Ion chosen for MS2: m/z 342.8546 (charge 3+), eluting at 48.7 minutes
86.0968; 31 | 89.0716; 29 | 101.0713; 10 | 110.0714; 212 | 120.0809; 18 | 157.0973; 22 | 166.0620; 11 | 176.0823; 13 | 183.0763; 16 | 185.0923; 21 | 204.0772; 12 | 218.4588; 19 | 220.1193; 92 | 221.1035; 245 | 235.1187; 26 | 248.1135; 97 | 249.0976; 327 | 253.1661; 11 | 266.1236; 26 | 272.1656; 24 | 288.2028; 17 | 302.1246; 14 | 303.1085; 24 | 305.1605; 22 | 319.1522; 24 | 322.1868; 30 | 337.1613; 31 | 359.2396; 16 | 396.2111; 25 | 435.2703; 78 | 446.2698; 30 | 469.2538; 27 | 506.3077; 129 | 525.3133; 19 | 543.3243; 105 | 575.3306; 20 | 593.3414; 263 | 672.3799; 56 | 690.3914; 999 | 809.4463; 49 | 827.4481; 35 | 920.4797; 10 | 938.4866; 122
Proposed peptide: AQHPSALRF - 0.99
Mods: none
Elemental formula: C46H71N15O12
Share of listed intensity explained: 67%
Cleavages seen: 6 of 8
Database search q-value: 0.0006
Assigned peaks: {"86.10": "imm L/I", "101.07": "imm Q", "110.07": "imm H", "120.08": "imm F", "157.10": "internal PS-CO", "183.08": "b2-NH3", "185.09": "internal PS", "235.12": "internal HP", "266.12": "internal QH", "305.16": "y2-NH3", "319.15": "b3-H2O", "322.19": "y2", "337.16": "b3", "435.27": "y3", "469.25": "y8-H2O++", "506.31": "y4", "525.31": "internal PSALR", "575.33": "y5-H2O", "593.34": "y5", "672.38": "y6-H2O", "690.39": "y6", "809.45": "y7-H2O", "827.45": "y7", "938.49": "y8-NH3"}

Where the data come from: The sample originates from Homo sapiens. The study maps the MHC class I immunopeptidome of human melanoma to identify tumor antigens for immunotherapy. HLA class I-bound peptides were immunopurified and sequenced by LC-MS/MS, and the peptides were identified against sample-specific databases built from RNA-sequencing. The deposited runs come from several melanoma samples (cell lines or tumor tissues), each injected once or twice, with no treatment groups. Experimental condition: extract: MHC class I immunoprecipitated peptides. The peptides were not produced by a protease digestion step. Mass spectrometer: orbitrap.